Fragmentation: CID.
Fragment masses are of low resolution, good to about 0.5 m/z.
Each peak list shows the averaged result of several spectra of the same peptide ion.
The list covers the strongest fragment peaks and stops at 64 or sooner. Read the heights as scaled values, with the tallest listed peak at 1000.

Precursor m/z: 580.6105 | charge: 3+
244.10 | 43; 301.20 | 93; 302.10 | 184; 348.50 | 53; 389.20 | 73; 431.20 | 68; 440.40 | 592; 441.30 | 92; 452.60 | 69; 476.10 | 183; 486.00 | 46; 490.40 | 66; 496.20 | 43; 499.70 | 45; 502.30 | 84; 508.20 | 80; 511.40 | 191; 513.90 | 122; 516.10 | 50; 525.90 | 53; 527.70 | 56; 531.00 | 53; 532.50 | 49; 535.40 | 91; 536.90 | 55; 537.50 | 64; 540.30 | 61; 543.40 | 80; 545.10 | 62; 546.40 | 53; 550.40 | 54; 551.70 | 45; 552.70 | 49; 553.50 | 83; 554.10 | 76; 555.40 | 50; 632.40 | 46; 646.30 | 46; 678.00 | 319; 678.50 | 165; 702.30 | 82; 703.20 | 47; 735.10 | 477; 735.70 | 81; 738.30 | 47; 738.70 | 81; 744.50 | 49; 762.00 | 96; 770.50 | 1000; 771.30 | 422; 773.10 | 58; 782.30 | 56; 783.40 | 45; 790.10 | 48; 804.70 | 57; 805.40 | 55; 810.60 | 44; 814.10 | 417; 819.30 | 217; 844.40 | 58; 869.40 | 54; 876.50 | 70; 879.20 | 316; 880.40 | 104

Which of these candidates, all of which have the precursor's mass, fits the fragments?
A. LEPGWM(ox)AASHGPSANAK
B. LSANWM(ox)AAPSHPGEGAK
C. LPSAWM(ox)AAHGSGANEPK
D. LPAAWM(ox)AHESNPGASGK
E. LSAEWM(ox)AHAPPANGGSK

Best fit: B

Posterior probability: 99%
Peak assignments: {"440.40": "y9++", "476.10": "y10++", "502.30": "y11-H2O++", "511.40": "y11++", "540.30": "y6-H2O", "678.00": "y13++", "702.30": "b6-NH3", "703.20": "b6-NH3 isotope", "735.10": "y14++", "762.00": "b15++", "770.50": "y15++", "782.30": "y8", "814.10": "y16++", "879.20": "y9"}